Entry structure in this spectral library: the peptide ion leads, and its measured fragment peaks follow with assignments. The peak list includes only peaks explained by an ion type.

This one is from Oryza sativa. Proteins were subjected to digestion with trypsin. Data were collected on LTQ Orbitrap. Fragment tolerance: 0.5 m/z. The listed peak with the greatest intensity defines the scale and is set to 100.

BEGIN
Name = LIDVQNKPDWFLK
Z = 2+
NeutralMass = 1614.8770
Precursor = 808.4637
# mass I(rel) assignment
342.2 13 b3
407.3 10 y3
593.3 100 y4
594.3 18 y4 isotope
637.8 82 y10++
666.2 13 b6-NH3
683.2 20 b6
695.3 82 y11++
708.3 8 y5
793.3 10 b7-H2O
916.3 7 y7-NH3
933.3 23 y7
1023.4 82 b9
1024.4 17 b9 isotope
1029.3 7 y8-H2O
1030.4 8 y8-NH3
1047.4 59 y8
1048.5 16 y8 isotope
1158.5 31 y9-NH3
1159.6 17 y9-NH3 isotope
1175.3 31 y9
1176.5 9 y9 isotope
1209.6 18 b10
1356.5 34 b11
END
P(correct): 0.99

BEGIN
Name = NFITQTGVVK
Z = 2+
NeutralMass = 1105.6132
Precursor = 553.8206
# mass I(rel) assignment
234.2 19 a2
246.1 3 y2
262.1 26 b2
358.2 3 b3-NH3
375.4 49 b3
402.1 3 y4
476.2 4 b4
503.3 6 y5
544.7 44 prec-H2O++
587.2 3 b5-NH3
631.3 10 y6
705.5 3 b6
732.3 87 y7
827.4 4 y8-H2O
845.4 100 y8
846.3 6 y8 isotope
960.5 11 b9
END
P(correct): 0.99

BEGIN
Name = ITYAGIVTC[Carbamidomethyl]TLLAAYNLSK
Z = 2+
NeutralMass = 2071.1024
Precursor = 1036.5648
# mass I(rel) assignment
488.1 7 b5-H2O
619.2 7 b6
624.3 74 y5
625.5 9 y5 isotope
695.4 73 y6
696.3 16 y6 isotope
700.1 19 b7-H2O
718.2 11 b7
766.3 60 y7
767.4 12 y7 isotope
801.4 17 b8-H2O
819.4 8 b8
879.5 44 y8
880.4 9 y8 isotope
979.3 11 b9
1093.4 23 y10
1175.4 22 b11-H2O
1176.3 9 b11-H2O isotope
1193.4 13 b11
1253.7 31 y11
1306.3 44 b12
1354.4 100 y12
1355.6 17 y12 isotope
1377.3 46 b13
1378.4 19 b13 isotope
1448.5 23 b14
1449.4 8 b14 isotope
1453.5 65 y13
1454.5 17 y13 isotope
1623.5 15 y15
1725.5 9 b16
1838.6 12 b17
1839.7 11 b17 isotope
1925.6 8 b18
1926.6 11 b18 isotope
END
P(correct): 0.99